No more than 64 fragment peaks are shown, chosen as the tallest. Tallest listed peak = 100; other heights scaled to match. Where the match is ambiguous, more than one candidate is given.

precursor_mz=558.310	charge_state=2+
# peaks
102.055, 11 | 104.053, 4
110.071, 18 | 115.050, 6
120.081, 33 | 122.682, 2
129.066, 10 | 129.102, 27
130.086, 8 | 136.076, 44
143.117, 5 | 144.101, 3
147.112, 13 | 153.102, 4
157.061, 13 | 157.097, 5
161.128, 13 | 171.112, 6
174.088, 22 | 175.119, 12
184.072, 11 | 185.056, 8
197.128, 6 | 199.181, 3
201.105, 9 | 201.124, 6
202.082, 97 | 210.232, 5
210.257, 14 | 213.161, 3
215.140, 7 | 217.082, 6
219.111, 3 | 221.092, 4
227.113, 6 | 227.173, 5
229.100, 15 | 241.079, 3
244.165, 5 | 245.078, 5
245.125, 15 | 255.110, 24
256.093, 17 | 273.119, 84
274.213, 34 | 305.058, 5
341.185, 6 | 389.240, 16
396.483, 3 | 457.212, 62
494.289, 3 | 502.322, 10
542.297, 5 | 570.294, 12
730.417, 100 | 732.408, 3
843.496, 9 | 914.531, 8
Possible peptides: none found
Measured neutral mass: 1114.605 Da

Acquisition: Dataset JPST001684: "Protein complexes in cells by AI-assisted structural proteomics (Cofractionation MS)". Material from Bacillus subtilis subsp. subtilis str. 168 was analysed. The sample: strain: 168. Digestion of the proteins employed trypsin. Mass spectrometer used: Q Exactive.